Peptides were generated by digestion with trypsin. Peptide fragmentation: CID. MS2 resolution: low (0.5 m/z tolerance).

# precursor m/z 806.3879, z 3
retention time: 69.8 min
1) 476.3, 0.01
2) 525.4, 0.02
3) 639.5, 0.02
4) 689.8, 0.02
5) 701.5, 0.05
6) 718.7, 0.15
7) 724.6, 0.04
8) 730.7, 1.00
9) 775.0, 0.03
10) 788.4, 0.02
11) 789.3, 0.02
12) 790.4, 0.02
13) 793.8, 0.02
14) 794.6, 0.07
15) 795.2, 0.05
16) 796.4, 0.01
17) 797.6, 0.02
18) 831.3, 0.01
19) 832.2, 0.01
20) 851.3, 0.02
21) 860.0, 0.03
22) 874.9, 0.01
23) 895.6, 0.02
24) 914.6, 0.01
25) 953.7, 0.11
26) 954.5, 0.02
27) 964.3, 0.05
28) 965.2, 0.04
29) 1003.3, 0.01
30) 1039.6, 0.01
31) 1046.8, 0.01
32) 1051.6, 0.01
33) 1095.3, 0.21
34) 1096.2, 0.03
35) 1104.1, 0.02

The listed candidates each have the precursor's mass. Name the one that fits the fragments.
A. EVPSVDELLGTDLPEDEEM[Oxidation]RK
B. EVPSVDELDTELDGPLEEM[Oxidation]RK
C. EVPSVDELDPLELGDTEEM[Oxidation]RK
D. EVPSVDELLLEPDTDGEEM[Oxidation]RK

Best fit: A
b and y ions matched in the spectrum: 13 for A, 7 for B, 7 for C and 9 for D.

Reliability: 99%
What each peak is:
730.7  y19³⁺
1095.3  y19²⁺
718.7  y12²⁺
953.7  y16²⁺
775.0  y13²⁺
689.8  y11²⁺